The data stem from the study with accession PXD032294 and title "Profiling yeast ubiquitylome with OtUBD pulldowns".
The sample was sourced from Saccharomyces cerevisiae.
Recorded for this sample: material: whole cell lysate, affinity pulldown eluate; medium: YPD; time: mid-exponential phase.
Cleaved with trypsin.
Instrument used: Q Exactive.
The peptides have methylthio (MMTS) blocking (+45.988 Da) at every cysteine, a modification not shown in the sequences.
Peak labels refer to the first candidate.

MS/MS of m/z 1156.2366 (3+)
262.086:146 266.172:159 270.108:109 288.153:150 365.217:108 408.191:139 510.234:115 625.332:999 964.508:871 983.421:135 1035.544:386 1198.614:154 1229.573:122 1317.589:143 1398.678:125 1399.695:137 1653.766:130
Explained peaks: 365.217 y(3)+ +FAK, 625.332 y(5)+ +PY, 964.508 y(8)+ +PEI, 1035.544 y(9)+ +A, 1198.614 y(10)+ +Y, 1398.678 y(12)+ +AE, 262.086 b(2)+ +NM(ox), 983.421 b(9)+, 1229.573 b(11)+ +FV, 270.108 internal PGD, 408.191 internal PYF
ID: NM(ox)IYGYGPAFVSPGDSVAIIAEYAPEIPYFAK - strong, 90%
Mods: oxidation on M2
Cleavages seen: 9 of 31
Neutral mass: 3465.688 Da